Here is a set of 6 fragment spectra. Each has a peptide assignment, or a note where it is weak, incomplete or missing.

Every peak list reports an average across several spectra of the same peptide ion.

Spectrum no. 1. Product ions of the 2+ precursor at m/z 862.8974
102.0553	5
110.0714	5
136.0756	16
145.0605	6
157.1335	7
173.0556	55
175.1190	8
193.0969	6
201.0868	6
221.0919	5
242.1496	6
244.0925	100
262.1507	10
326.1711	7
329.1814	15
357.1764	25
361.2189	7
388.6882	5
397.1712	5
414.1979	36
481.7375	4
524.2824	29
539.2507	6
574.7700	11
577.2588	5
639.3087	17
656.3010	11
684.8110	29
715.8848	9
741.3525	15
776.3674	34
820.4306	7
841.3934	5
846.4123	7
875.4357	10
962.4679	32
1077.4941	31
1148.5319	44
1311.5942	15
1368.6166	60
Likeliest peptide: (+43.01)-EAIGYADSVHDYVSR (secure)
Modified residues: carbamylation on the N-terminus | Intensity explained: 92% | Taxon: Escherichia coli
Explained peaks:
| m/z | ion |
|---|---|
| 175.1190 | y1 +R |
| 262.1507 | y2 +S |
| 361.2189 | y3 +V |
| 524.2824 | y4 +Y |
| 639.3087 | y5 +D |
| 776.3674 | y6 +H |
| 875.4357 | y7 +V |
| 962.4679 | y8 +S |
| 481.7375 | y8(2+) |
| 1077.4941 | y9 +D |
| 539.2507 | y9(2+) |
| 1148.5319 | y10 +A |
| 574.7700 | y10(2+) |
| 1311.5942 | y11 +Y |
| 656.3010 | y11(2+) |
| 1368.6166 | y12 +G |
| 684.8110 | y12(2+) |
| 741.3525 | y13(2+) +I |
| 173.0556 | b1 +(+43.01)-E |
| 244.0925 | b2 +A |
| 357.1764 | b3 +I |
| 414.1979 | b4 +G |
| 577.2588 | b5 +Y |
| 145.0605 | a1 |
| 329.1814 | a3 |
| 193.0969 | int(GY-CO) |
| 221.0919 | int(GY) |
| 242.1496 | int(AIG) |
| 102.0553 | imm. E |
| 110.0714 | imm. H |
| 136.0756 | imm. Y |

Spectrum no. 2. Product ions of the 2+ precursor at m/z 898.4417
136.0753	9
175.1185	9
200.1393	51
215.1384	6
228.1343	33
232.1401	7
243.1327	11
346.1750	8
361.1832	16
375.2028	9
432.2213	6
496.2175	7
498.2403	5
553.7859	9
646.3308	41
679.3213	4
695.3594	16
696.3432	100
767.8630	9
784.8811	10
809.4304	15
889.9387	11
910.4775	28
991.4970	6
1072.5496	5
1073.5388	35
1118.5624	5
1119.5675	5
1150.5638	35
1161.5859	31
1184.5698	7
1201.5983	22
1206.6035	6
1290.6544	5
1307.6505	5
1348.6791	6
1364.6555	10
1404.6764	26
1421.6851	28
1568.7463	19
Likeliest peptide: NIFGYQYTIPTHQ(+0.98)GR (secure)
Modified residues: deamidation on Q13 | Intensity explained: 70% | Taxon: Escherichia coli
Explained peaks:
| m/z | ion |
|---|---|
| 175.1185 | y1 +R |
| 232.1401 | y2 +G |
| 361.1832 | y3 +Q(+0.98) |
| 498.2403 | y4 +H |
| 696.3432 | y6 +PT |
| 809.4304 | y7 +I |
| 910.4775 | y8 +T |
| 1073.5388 | y9 +Y |
| 1201.5983 | y10 +Q |
| 1364.6555 | y11 +Y |
| 1421.6851 | y12 +G |
| 1568.7463 | y13 +F |
| 784.8811 | y13(2+) |
| 228.1343 | b2 +NI |
| 375.2028 | b3 +F |
| 432.2213 | b4 +G |
| 679.3213 | y6-NH3 |
| 1184.5698 | y10-NH3 |
| 1404.6764 | y12-NH3 |
| 200.1393 | a2 |
| 889.9387 | p-NH3(2+) |
| 215.1384 | int(TI) |
| 496.2175 | int(FGYQ) |
| 136.0753 | imm. Y |

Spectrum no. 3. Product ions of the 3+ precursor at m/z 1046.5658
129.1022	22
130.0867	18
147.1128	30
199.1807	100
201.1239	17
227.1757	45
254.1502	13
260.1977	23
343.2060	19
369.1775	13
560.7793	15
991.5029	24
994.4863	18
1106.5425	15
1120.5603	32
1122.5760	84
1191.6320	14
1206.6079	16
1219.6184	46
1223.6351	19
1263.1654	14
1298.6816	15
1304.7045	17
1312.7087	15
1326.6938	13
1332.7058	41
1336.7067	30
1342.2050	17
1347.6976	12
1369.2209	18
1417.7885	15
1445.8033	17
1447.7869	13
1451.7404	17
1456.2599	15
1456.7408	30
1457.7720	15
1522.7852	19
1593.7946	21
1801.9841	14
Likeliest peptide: IIDLSAIQDE(+43.99)VILVAADLTPSETAQLNLK (uncertain); alternatively IIDLSAIQDEVILVAADLTPSE(+43.99)TAQLNLK (outside chance)
These differ only in where the modification sits.
Taxon: Escherichia coli
Explained peaks under the best match:
| m/z | ion |
|---|---|
| 147.1128 | y1 +K |
| 260.1977 | y2 +L |
| 1206.6079 | y22(2+) |
| 1263.1654 | y23(2+) +I |
| 1298.6816 | y24(2+) +A |
| 1342.2050 | y25(2+) +S |
| 1456.2599 | y27(2+) +DL |
| 227.1757 | b2 +II |
| 129.1022 | y1-H2O |
| 130.0867 | y1-NH3 |
| 1223.6351 | b11-H2O |
| 1336.7067 | b12-H2O |
| 199.1807 | a2 |
| 1456.7408 | y27(2+) 13C |

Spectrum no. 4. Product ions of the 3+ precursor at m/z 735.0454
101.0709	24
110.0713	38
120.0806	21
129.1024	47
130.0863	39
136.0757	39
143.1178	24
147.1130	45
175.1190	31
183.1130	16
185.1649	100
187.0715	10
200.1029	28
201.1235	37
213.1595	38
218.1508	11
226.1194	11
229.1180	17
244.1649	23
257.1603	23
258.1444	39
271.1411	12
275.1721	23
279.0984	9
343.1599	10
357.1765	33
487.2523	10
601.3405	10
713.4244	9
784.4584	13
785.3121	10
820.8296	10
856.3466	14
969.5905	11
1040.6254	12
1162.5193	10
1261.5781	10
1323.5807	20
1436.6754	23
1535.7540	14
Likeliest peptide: IVGIDAVVLSTQHSEEIDQK plus a sodium ion in place of a proton (+21.982 Da), site not determined (probable)
Taxon: Escherichia coli
Explained peaks:
| m/z | ion |
|---|---|
| 147.1130 | y1 +K |
| 275.1721 | y2 +Q |
| 1323.5807 | y11 |
| 1436.6754 | y12 +L |
| 213.1595 | b2 +IV |
| 129.1024 | y1-H2O |
| 130.0863 | y1-NH3 |
| 257.1603 | y2-H2O |
| 258.1444 | y2-NH3 |
| 185.1649 | a2 |
| 183.1130 | int(LS-H2O) |
| 187.0715 | int(DA) |
| 201.1235 | int(LS) |
| 229.1180 | int(ID) |
| 357.1765 | int(GIDA) |
| 101.0709 | imm. Q |
| 110.0713 | imm. H |

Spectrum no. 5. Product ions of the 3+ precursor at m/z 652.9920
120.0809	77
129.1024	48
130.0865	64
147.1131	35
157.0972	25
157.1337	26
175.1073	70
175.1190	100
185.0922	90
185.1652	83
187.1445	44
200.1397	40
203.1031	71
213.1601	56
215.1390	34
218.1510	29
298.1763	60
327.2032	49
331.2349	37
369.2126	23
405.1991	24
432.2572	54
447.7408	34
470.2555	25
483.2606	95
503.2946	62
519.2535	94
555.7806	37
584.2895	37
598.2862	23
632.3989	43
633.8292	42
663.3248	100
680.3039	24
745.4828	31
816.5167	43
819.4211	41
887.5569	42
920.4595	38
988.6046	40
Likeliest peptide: VLNIFPSIDTGVC(+57.02)AASVR and a potassium ion in place of a proton (+37.956 Da), position not fixed by the fragments (probable)
Taxon: Escherichia coli
Explained peaks:
| m/z | ion |
|---|---|
| 175.1190 | y1 +R |
| 432.2572 | y4 +ASV |
| 503.2946 | y5 +A |
| 663.3248 | y6 +C(+57.02) |
| 819.4211 | y8 +GV |
| 920.4595 | y9 +T |
| 213.1601 | b2 +VL |
| 327.2032 | b3 +N |
| 185.1652 | a2 |
| 298.1763 | int(PSI) |
| 120.0809 | imm. F |

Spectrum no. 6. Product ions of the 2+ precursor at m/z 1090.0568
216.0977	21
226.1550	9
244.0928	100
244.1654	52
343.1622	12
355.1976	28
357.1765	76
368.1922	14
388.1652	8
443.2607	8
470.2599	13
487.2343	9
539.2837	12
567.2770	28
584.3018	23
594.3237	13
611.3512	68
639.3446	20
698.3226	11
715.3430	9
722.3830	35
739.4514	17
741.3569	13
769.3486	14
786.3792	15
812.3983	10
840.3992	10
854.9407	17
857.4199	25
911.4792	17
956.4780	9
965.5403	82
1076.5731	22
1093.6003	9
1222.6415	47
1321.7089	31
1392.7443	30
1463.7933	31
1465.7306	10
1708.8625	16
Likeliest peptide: (+58.01)-GEILGGMAAVEQPEKPAAQPK (secure)
Modified residues: carboxymethylation on the N-terminus | Intensity explained: 65% | Taxon: Escherichia coli
Explained peaks:
| m/z | ion |
|---|---|
| 244.1654 | y2 +PK |
| 443.2607 | y4 +AQ |
| 611.3512 | y6 +PA |
| 739.4514 | y7 +K |
| 965.5403 | y9 +PE |
| 1093.6003 | y10 +Q |
| 1222.6415 | y11 +E |
| 1321.7089 | y12 +V |
| 1392.7443 | y13 +A |
| 1463.7933 | y14 +A |
| 1708.8625 | y17 +GGM |
| 854.9407 | y17(2+) |
| 911.4792 | y18(2+) +L |
| 226.1550 | y2-H2O |
| 355.1976 | y3-NH3 |
| 594.3237 | y6-NH3 |
| 1076.5731 | y10-NH3 |
| 567.2770 | b6-H2O |
| 698.3226 | b7-H2O |
| 769.3486 | b8-H2O |
| 840.3992 | b9-H2O |
| 357.1765 | int(VEQ) |
| 368.1922 | int(PAAQ) |

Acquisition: In terms of species, the sample is from Escherichia coli. The fragments were produced by HCD.